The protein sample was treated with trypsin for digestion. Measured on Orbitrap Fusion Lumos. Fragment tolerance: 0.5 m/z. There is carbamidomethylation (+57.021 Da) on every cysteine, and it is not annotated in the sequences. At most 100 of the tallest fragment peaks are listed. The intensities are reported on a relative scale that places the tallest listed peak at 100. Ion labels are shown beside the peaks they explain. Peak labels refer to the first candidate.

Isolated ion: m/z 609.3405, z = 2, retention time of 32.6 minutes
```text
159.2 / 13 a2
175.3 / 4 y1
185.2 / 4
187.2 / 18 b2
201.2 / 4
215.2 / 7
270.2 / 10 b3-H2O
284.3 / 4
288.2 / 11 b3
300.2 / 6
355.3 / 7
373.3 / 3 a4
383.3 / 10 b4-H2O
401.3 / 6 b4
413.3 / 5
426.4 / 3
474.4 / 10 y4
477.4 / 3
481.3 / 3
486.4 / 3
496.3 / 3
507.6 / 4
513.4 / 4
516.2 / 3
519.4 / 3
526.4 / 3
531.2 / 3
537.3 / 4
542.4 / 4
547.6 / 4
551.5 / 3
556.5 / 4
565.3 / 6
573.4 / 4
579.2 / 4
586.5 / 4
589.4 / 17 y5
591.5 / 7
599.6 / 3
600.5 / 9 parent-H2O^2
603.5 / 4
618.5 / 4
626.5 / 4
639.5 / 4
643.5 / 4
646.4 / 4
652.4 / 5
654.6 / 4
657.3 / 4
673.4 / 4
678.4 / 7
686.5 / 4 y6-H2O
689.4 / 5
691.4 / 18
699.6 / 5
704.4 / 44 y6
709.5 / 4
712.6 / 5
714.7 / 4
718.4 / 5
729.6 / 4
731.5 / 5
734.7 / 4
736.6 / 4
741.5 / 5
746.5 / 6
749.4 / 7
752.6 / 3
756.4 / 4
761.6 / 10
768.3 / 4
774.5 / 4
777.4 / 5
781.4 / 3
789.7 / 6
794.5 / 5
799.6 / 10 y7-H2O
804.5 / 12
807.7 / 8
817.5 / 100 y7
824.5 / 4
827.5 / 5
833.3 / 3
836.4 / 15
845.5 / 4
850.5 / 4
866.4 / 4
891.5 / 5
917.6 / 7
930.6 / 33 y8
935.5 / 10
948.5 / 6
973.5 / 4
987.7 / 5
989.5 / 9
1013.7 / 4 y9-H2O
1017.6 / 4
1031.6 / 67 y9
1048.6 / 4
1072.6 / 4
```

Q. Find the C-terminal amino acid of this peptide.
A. Arginine, R.

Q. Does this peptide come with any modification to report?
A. Modifications to report: none.

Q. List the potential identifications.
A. {"SVTIIDDSIVR": "probable, 85%", "SVTLIDDSIVR": "unlikely, 15%"}

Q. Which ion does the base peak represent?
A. m/z 817.5 = y7; the last 7 residues (IDDSIVR), charge 1+.

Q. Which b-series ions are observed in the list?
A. b2, b3 and b4.

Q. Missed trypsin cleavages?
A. Count: 0.